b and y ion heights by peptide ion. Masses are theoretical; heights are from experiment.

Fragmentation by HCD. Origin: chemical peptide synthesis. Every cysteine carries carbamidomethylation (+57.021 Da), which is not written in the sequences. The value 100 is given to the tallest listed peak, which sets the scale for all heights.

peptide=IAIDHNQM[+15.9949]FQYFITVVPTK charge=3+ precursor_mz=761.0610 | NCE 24
147.11 5 y1
185.13 18 b2
248.16 3 y2
298.21 2 b3
345.21 100 y3
379.24 3 y7^2
396.70 6 b7^2
413.24 2 b4
444.28 34 y4
452.78 3 y8^2
470.22 28 b8^2
534.31 4 y9^2
543.35 21 y5
543.76 20 b9^2
550.30 2 b5
598.34 2 y10^2
607.78 88 b10^2
644.40 91 y6
664.34 3 b6
671.87 2 y11^2
689.32 85 b11^2
757.48 85 y7
762.85 28 b12^2
792.40 11 b7
809.42 2 y13^2
819.39 9 b13^2
869.92 9 b14^2
904.55 77 y8
934.97 2 y15^2
939.44 26 b8
992.49 3 y16^2
1017.51 1 b17^2
1049.03 12 y17^2
1067.61 65 y9
1084.55 6 y18^2
1086.50 18 b9
1195.67 11 y10
1214.56 24 b10
1342.74 5 y11
1377.63 11 b11
1524.69 4 b12

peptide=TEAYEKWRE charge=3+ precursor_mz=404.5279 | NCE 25
231.10 13 b2
302.13 1 b3
304.16 4 y2
309.67 2 y4^2
374.19 4 y5^2
455.72 20 y6^2
490.24 19 y3
491.24 100 y7^2
532.76 2 b8^2
555.76 55 y8^2
618.34 13 y4
747.38 14 y5
910.44 4 y6

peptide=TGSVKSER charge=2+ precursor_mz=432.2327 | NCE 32
159.08 36 b2
175.12 44 y1
246.11 26 b3
260.15 9 y4^2
304.16 3 y2
309.68 7 y5^2
353.20 19 y6^2
381.71 36 y7^2
391.19 64 y3
519.29 100 y4
618.36 31 y5
705.39 31 y6
762.41 22 y7

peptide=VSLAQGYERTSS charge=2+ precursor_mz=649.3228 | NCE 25
187.11 12 b2
193.08 4 y2
294.13 3 y3
300.19 16 b3
371.23 25 b4
450.23 11 y4
464.21 9 y8^2
499.29 15 b5
499.73 9 y9^2
502.76 4 b9^2
553.29 8 b10^2
556.27 24 y10^2
579.27 18 y5
596.80 10 b11^2
599.79 9 y11^2
719.37 2 b7
742.34 17 y6
799.36 100 y7
848.41 2 b8
927.42 72 y8
998.45 53 y9
1004.52 6 b9
1105.56 4 b10
1111.54 15 y10
1198.57 10 y11

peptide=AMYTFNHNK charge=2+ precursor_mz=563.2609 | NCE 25
147.11 19 y1
203.08 38 b2
261.16 10 y2
366.15 9 b3
380.69 6 y6^2
398.21 9 y3
462.22 100 y7^2
467.20 7 b4
512.26 11 y4
527.74 28 y8^2
659.33 32 y5
760.37 57 y6
865.37 6 b7
923.44 94 y7
979.41 3 b8

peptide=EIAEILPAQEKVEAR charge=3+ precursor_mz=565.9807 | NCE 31
175.12 2 y1
243.13 12 b2
246.16 9 y2
314.17 20 b3
375.20 2 y3
430.24 2 y7^2
443.21 2 b4
465.75 6 y8^2
474.27 3 y4
514.28 100 y9^2
556.30 1 b5
570.82 38 y10^2
602.36 4 y5
627.36 14 y11^2
691.89 8 y12^2
727.40 17 y13^2
731.40 6 y6
859.46 6 y7
930.50 6 y8
1027.55 42 y9
1140.64 3 y10